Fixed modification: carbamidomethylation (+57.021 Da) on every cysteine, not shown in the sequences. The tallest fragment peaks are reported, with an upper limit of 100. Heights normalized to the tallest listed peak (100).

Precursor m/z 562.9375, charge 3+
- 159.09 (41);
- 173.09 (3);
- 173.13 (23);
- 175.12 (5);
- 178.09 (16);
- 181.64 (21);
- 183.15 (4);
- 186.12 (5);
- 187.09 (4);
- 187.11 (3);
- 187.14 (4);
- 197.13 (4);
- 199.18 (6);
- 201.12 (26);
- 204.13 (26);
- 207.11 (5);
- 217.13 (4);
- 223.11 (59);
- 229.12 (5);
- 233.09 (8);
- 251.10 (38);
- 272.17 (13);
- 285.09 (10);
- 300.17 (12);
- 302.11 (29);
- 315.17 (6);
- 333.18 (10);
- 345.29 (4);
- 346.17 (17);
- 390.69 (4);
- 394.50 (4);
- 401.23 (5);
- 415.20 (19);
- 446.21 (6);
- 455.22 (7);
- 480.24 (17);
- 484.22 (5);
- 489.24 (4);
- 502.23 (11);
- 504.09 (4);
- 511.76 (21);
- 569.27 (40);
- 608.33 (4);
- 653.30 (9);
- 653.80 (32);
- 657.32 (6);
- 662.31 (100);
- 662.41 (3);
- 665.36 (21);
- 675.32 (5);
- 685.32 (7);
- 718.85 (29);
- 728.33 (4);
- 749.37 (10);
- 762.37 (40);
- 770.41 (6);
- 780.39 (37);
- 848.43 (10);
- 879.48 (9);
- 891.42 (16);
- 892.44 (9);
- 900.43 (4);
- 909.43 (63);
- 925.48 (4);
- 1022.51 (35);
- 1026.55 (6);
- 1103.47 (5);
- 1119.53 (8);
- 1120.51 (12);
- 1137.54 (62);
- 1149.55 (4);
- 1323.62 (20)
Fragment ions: 204.13 -> y2 +GK; 480.24 -> y4 +FE; 608.33 -> y5 +K; 665.36 -> y6 +G; 780.39 -> y7 +D; 390.69 -> y7^2; 909.43 -> y8 +E; 455.22 -> y8^2; 1022.51 -> y9 +I; 511.76 -> y9^2; 1137.54 -> y10 +D; 569.27 -> y10^2; 1323.62 -> y11 +W; 662.31 -> y11^2; 718.85 -> y12^2 +I; 762.37 -> y13^2 +S; 251.10 -> b2 +YS; 186.12 -> y2-18; 187.11 -> y2-17; 315.17 -> y3-18; 891.42 -> y8-18; 446.21 -> y8-18^2; 1119.53 -> y10-18; 1120.51 -> y10-17; 653.30 -> y11-18^2; 653.80 -> y11-17^2; 233.09 -> b2-18; 346.17 -> b3-18; 223.11 -> a2; 173.13 -> internal SI-28; 201.12 -> internal SI; 229.12 -> internal DI; 272.17 -> internal IW-28; 300.17 -> internal IW; 302.11 -> internal WD; 415.20 -> internal IWD; 502.23 -> internal SIWD; 159.09 -> W immonium
Peptide call: YSIWDIEDGKFEGK
Posterior probability: 99%
Mods: none
Calculated mass: 1685.7937 Da
Mass error: -1.8 ppm
Bond coverage: 11 of 13
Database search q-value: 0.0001
Observed mass: 1685.791 Da
Residues whose order the peaks leave open: F11-E12, G13-K14

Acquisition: The sample under study is from Saccharomyces cerevisiae. Protein digestion was performed with trypsin. The measurements used Orbitrap Eclipse as the mass spectrometer and HCD for fragmentation.